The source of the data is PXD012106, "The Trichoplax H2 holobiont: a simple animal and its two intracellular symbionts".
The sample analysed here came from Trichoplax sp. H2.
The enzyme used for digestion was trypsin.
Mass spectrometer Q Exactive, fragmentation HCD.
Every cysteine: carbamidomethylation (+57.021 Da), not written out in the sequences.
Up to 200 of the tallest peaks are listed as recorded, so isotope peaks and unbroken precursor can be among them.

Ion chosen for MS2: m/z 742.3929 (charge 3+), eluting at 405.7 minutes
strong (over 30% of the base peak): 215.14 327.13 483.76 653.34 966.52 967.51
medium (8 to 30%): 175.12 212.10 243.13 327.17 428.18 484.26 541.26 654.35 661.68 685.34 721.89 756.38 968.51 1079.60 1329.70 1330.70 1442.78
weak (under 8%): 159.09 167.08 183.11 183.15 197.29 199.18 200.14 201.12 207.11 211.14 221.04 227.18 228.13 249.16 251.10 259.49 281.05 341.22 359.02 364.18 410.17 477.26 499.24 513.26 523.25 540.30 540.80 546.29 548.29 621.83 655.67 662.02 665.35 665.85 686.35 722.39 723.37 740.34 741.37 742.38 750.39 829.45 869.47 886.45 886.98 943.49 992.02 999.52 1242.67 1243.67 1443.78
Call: IEPNDTLLSYLPLAHMLER (confident, 99%)
Monoisotopic mass: 2224.1562 Da
Mass error: +0.3 ppm
Share of listed intensity explained: 80%
Cleavages seen: 12 of 18
Ions assigned: y1 175.12; internal LS-18 183.11; internal LP-28 183.15; internal LL-28 199.18; internal LS 201.12; internal LP 211.14; internal PN 212.10; a2 215.14; internal LL 227.18; b2 243.13; internal SY 251.10; internal PND 327.13; internal LSY 364.18; internal PNDT 428.18; y8(2+) 483.76; y8(2+) M+1 484.26; y9(2+) 540.30; y9(2+) M+1 540.80; internal PNDTL 541.26; y4 548.29; y10(2+) 621.83; internal PNDTLL 654.35; y17(3+) 661.68; y17(3+) M+1 662.02; y11(2+) 665.35; y11(2+) M+1 665.85; y5 685.34; y5 M+1 686.35; y12(2+) 721.89; y12(2+) M+1 722.39; y6 756.38; y7 869.47; y16(2+) 943.49; y8 966.52; y8 M+1 967.51; y8 M+2 968.51; y17(2+) 992.02; y9 1079.60; y10 1242.67; y10 M+1 1243.67; y11 1329.70; y11 M+1 1330.70; y12 1442.78; y12 M+1 1443.78